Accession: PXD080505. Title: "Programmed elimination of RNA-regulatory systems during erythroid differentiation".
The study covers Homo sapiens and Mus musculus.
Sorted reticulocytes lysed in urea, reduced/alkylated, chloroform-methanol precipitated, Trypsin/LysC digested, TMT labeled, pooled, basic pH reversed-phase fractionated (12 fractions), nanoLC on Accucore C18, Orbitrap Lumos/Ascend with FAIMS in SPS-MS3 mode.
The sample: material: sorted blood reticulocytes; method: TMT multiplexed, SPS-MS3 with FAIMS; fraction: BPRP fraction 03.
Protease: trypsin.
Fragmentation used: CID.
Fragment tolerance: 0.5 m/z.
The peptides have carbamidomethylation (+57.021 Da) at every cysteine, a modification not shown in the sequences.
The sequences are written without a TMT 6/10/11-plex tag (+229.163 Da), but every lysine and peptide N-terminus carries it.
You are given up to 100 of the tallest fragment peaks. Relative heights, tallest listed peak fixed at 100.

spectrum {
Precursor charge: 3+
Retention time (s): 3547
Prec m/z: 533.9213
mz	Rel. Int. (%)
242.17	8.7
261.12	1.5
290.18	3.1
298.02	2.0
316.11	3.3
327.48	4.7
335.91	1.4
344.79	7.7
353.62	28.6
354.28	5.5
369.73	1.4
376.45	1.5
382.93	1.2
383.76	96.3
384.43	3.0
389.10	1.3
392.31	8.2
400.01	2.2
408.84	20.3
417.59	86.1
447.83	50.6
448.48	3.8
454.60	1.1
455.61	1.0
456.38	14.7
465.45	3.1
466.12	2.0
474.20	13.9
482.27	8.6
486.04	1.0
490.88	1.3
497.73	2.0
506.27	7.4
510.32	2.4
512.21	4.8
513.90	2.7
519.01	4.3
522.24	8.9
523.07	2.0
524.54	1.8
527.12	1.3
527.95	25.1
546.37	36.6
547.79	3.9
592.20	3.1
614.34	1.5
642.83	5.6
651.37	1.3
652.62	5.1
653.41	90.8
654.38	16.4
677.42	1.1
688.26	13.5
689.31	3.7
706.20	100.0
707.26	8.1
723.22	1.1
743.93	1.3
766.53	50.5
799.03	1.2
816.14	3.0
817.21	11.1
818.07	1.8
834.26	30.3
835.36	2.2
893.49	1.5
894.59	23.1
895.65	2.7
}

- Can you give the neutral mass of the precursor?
  The m/z less the proton mass (1.00728), all multiplied by 3, is 1598.742 Da.

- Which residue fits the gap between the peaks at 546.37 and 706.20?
  Between the peaks lies a gap of 159.83, matching cysteine (C) with carbamidomethylation, for which the residue mass is 160.03.

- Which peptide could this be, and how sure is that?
  LYFLQCETCH (confident)

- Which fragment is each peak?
  y2	316.11
y4	546.37
y5	706.20
y5^2+	353.62
y6	834.26
y6^2+	417.59
y7^2+	474.20
y8^2+	547.79
b2	506.27
b3	653.41
b4	766.53
b4^2+	383.76
b5	894.59
b5^2+	447.83
b8^2+	642.83
y5-H2O	688.26
y6-NH3	817.21
y6-H2O^2+	408.84
b6-H2O^2+	519.01
b3 iso1	654.38
y5-H2O iso1	689.31
y5 iso1	707.26
y6-NH3 iso1	818.07
y6 iso1	835.36
b5 iso1	895.65

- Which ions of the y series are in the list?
  y2, y4, y5, y6, y7 and y8.

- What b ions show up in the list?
  b2, b3, b4, b5 and b8.

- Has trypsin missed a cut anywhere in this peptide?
  None were missed.

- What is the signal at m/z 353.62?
  The ion y5^2+ accounts for m/z 353.62: the last 5 residues (CETCH), charge 2+.